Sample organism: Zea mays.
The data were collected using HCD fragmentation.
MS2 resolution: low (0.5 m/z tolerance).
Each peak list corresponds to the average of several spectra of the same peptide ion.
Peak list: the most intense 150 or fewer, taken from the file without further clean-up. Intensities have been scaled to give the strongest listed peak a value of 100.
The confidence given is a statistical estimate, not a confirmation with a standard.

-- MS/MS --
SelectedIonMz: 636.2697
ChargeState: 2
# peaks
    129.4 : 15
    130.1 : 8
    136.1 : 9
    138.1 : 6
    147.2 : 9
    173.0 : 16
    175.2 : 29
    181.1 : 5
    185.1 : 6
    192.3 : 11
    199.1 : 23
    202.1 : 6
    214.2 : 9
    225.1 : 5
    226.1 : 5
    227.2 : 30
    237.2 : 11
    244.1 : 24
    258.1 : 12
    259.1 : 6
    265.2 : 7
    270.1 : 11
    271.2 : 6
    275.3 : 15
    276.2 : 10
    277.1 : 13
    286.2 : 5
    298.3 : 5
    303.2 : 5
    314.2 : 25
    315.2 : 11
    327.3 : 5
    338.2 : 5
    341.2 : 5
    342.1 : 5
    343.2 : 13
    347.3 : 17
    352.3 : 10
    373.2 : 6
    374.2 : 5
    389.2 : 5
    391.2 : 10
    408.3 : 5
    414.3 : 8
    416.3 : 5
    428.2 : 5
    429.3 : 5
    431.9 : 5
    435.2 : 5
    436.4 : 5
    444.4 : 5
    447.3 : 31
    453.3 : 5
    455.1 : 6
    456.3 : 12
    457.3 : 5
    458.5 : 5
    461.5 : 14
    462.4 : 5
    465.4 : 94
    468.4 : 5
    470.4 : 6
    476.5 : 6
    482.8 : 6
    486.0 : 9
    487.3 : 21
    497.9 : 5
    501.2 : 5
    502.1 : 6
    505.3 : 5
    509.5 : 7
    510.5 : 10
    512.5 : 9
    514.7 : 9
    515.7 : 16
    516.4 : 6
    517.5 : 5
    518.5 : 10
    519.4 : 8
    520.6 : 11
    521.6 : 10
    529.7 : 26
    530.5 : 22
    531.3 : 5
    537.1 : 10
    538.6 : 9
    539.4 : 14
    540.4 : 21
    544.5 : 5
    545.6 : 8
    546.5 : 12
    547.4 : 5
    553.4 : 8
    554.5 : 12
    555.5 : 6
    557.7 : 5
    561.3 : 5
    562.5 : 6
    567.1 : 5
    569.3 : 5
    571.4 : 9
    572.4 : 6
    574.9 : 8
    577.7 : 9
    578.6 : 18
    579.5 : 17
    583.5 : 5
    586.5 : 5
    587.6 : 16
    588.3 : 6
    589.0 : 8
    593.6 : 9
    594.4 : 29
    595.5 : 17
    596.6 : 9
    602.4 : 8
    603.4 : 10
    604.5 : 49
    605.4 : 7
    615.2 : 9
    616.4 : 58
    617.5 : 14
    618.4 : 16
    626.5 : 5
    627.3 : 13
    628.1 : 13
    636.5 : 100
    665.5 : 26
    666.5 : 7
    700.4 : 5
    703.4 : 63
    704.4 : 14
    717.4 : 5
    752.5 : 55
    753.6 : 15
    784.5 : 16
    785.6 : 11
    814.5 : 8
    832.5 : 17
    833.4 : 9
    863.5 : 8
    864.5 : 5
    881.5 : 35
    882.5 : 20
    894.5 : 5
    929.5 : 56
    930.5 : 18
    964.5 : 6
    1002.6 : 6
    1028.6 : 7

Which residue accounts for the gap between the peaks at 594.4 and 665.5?
Observed 71.1, residue mass 71.0, matched to alanine (A).

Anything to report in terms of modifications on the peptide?
Yes, it bears oxidation on M4.

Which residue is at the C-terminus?
The residue is arginine (R).

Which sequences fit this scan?
DGAM(ox)ESAFGSQR (near certain)

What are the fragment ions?
b2: 173.0
y1: 175.2
b3: 244.1
y2-NH3: 286.2
y2: 303.2
b4: 391.2
y4: 447.3
y5: 594.4
precursor-H2O++: 627.3
y6: 665.5
y6 isotope: 666.5
y7: 752.5
y7 isotope: 753.6
y8-H2O: 863.5
y8: 881.5
y8 isotope: 882.5

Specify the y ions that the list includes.
y1, y2, y4, y5, y6, y7 and y8.

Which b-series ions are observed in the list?
b2, b3 and b4.

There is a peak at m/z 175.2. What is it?
What appears at m/z 175.2 is y1, namely the last residue (R), charge 1+.